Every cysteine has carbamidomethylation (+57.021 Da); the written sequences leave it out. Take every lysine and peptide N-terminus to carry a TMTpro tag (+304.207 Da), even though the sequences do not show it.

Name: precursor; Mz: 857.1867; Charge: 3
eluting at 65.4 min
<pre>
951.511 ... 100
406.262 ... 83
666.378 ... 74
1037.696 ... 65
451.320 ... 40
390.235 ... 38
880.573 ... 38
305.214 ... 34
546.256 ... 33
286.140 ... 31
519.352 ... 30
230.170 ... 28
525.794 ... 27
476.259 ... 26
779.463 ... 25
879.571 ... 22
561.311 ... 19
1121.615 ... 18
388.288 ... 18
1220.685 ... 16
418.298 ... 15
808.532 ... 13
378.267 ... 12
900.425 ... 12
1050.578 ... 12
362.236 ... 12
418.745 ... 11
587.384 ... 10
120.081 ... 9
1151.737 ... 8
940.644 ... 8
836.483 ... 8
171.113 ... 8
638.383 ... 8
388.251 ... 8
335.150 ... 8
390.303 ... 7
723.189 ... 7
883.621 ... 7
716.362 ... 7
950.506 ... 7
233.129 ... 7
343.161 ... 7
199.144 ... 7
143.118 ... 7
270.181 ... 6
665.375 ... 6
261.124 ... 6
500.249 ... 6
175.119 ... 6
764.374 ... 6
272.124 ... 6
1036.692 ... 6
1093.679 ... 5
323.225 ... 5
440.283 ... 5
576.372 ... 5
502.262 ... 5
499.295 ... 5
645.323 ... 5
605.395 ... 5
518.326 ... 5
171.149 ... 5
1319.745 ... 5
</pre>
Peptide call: TPYLGDVAVVVNPGKK
How sure: 99%
Modifications: only the fixed ones | Formula: C100[13C]21H200N22[15N]6O31 | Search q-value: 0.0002 | Protein match: Dihydropyrimidinase-related protein 5 (Dpysl5, Q9JHU0)
Labelled peaks: int LG-CO at 143.118 | int LG at 171.113 | int VV-CO at 171.149 | int VV at 199.144 | int PY-CO at 233.129 | int PY at 261.124 | int VAV at 270.181 | int GDV at 272.124 | int LGD at 286.140 | intact tag at 305.214 | int GDVA at 343.161 | a1 at 378.267 | b1 at 406.262 | y1 at 451.320 | y4²⁺ at 519.352 | int PYLGD at 546.256 | y5²⁺ at 576.372 | int PGK at 587.384 | a3 at 638.383 | int PYLGDV at 645.323 | b3 at 666.378 | b4 at 779.463 | b5 at 836.483 | y2 at 883.621 | y3 at 940.644 | b6 at 951.511 | y4 at 1037.696 | b7 at 1050.578 | b8 at 1121.615 | y5 at 1151.737 | b9 at 1220.685 | b10 at 1319.745

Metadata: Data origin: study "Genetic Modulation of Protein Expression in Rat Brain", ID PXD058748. Species sampled: Rattus norvegicus. Recorded for this sample: material: whole brain. Proteins were proteolysed with trypsin. The spectra come from Orbitrap Fusion, and fragmentation was by HCD.